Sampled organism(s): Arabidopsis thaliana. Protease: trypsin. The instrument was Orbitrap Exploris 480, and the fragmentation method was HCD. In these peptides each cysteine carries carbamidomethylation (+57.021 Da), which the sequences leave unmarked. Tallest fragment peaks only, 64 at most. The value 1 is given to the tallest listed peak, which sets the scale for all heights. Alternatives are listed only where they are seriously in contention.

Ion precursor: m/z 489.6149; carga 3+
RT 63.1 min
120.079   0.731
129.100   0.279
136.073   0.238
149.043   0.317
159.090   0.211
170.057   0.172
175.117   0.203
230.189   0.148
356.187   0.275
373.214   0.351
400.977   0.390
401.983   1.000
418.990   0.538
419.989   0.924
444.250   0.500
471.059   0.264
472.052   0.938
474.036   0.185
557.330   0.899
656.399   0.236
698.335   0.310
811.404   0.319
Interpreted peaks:
* 175.117 = y1
* 373.214 = y3
* 444.250 = y4
* 557.330 = y5
* 656.399 = y6
* 698.335 = b6
* 811.404 = b7
* 356.187 = y3-NH3
First choice: GRNPLCLVLAPTR, probability 99%
Calculated monoisotopic mass: 1465.8188 Da
Share of listed intensity explained: 33%
Bonds covered: 6 of 12
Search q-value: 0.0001
Neutral mass: 1465.823 Da